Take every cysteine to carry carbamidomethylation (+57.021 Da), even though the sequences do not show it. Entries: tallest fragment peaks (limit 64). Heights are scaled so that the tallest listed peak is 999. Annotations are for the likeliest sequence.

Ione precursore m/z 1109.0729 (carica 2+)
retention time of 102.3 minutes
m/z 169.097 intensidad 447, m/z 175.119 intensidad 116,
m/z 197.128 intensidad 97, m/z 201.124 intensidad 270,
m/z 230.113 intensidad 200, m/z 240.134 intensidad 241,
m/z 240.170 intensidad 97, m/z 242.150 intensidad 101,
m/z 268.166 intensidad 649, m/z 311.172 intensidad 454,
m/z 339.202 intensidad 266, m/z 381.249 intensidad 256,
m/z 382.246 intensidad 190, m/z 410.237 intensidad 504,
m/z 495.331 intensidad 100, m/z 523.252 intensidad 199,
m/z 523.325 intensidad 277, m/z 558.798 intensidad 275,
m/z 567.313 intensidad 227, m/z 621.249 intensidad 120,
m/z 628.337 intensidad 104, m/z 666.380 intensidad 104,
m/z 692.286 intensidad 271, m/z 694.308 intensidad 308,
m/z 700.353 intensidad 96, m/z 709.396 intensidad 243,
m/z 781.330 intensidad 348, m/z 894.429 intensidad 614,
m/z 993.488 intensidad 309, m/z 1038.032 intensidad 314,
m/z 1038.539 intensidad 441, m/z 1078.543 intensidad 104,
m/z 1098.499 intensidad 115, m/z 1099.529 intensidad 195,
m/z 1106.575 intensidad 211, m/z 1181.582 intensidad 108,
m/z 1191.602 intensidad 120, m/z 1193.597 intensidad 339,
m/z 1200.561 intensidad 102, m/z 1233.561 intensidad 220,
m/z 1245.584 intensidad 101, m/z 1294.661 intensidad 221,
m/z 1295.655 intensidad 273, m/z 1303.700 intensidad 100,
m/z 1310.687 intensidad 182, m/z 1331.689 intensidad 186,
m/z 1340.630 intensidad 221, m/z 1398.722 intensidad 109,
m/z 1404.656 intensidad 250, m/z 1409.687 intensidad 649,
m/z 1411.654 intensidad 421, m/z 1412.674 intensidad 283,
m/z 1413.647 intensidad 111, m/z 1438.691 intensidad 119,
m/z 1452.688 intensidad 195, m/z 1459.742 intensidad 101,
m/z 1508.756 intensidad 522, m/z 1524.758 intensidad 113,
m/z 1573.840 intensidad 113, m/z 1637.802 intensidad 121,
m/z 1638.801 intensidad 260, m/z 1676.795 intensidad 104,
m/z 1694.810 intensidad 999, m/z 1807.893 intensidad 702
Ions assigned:
169.097: internal AP
201.124: y2-NH3
240.134: b3
268.166: internal PAV
311.172: b4
339.202: internal APAV
381.249: internal PAVL
382.246: a5
410.237: b5
495.331: a6
523.325: b6
567.313: internal PAVLGE
694.308: y6
709.396: b8
781.330: y7
894.429: y8
993.488: y9
1038.032: y20++
1038.539: y20++ M+1
1106.575: y10
1193.597: y11
1294.661: y12
1295.655: y12 M+1
1409.687: y13
1508.756: y14
1637.802: y15
1676.795: y16-H2O
1694.810: y16
1807.893: y17
Assignment: AAPAVLGEVDTSLVLSSMEEAK
How sure: firm
Modifications: none
Elemental formula: C95H161N23O35S
Calculated monoisotopic mass: 2216.1246 Da
Error: +3.0 ppm
Share of listed intensity explained: 65%
Protein's organism: Homo sapiens
Neutral mass: 2216.131 Da
Order not shown by the fragments: S17-K22

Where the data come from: The sample originates from Homo sapiens. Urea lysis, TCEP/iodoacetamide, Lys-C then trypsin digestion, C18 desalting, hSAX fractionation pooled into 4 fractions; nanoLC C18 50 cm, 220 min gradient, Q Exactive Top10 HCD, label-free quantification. Recorded for this sample: strain: NB4; material: cells; medium: RPMI-1640; method: label-free nanoLC-MS/MS, Q Exactive, Top10 HCD. Fragmentation was carried out by HCD.